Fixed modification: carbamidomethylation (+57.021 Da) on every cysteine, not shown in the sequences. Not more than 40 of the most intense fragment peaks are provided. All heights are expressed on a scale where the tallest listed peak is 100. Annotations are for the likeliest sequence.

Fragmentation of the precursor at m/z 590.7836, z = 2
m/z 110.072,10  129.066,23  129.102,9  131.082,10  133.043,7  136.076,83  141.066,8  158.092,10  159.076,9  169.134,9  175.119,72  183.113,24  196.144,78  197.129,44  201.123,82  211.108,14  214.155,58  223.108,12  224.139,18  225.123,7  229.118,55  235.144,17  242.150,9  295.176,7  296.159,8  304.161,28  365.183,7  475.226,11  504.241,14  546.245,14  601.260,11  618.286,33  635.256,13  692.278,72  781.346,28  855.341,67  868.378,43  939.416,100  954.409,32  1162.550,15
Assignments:
131.082  internal-AS-CO
136.076  imm(Y)
141.066  internal-AS-H2O
158.092  y(1)-NH3
159.076  internal-AS
175.119  y(1)
214.155  a(2)
224.139  b(2)-H2O
225.123  b(2)-NH3
242.150  b(2)
295.176  b(3)-H2O
296.159  b(3)-NH3
304.161  y(2)
504.241  y(4)
601.260  y(5)-NH3
618.286  y(5)
781.346  y(6)
868.378  y(7)
939.416  y(8)
Candidate peptides:
1. QIASYNAEER	99%
Modified residues: none
Calculated monoisotopic mass: 1179.5520 Da
Precursor error: +0.5 ppm
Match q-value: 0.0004
From protein: Elongation factor 1-beta' (LOC118271654, A0A2H1WH12)
Position in protein: 58-67
Species: Spodoptera frugiperda
Observed mass: 1179.553 Da
Order not fixed by the main ion series: Q1-I2, A7-E8

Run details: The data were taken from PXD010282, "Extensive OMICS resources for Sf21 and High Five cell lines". Species listed for the study: Spodoptera frugiperda and Trichoplusia ni. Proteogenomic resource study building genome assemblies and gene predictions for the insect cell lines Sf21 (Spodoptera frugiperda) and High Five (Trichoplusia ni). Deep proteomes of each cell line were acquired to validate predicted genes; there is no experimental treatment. The sample: strain: Sf21; material: cells; extract: tryptic peptides, high pH reversed-phase prefractionated; method: MaxQuant Andromeda peak list, HCD FTMS. Proteins were digested with trypsin. The peak lists were processed by MaxQuant, which moves fragments of known charge to their 1+ m/z.